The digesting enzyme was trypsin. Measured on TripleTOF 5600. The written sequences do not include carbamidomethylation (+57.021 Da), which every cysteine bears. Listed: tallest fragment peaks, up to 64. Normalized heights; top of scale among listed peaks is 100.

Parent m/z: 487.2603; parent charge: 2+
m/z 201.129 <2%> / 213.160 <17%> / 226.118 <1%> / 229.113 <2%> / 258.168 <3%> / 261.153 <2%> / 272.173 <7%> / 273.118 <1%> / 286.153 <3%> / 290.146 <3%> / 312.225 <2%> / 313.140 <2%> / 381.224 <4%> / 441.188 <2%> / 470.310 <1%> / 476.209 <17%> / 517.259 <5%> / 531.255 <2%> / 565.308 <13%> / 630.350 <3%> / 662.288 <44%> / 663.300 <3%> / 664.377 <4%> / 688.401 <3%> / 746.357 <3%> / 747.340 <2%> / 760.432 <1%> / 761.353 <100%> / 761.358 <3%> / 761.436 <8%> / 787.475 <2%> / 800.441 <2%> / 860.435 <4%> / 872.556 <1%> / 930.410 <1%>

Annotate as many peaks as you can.
290.146 -> y2 | 476.209 -> y4 | 662.288 -> y5 | 761.358 -> y6 | 860.435 -> y7 | 213.160 -> b2 | 312.225 -> b3 | 273.118 -> y2-NH3

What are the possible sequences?
* LVVWGEDR, firm

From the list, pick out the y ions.
y2, y4, y5, y6 and y7.

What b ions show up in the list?
b2 and b3.